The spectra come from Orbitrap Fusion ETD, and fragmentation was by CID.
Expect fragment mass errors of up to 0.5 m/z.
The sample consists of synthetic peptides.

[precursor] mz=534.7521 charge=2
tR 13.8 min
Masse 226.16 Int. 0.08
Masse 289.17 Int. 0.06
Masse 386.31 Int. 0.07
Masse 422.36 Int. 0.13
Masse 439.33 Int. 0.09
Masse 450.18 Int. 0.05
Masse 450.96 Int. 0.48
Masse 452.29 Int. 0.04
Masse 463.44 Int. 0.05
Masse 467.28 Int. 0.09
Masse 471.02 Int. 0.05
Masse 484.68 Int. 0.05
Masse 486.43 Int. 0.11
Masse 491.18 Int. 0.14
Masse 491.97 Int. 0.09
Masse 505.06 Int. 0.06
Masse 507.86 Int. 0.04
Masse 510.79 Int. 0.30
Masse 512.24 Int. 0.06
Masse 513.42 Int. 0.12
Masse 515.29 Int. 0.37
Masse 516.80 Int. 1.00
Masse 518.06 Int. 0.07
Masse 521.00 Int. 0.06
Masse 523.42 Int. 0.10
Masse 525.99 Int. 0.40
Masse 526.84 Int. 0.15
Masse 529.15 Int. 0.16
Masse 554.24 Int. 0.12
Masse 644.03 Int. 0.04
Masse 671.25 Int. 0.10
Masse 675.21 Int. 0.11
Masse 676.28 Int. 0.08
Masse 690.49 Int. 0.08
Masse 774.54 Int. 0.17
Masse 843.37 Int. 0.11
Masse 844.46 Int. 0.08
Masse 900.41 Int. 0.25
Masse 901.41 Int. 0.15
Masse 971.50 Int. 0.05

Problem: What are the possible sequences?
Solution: PAGPAC(+57.02)PEGGR 0.99

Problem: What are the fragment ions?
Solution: y9++ (450.96), p-H2O++ (525.99), y5 (515.29), y9 (900.41), y9 isotope (901.41), y8++ (422.36), b6 (554.24), y10++ (486.43), y8 (843.37), y6 (675.21), b3 (226.16), y3 (289.17), y10 (971.50)

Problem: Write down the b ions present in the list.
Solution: b3 and b6.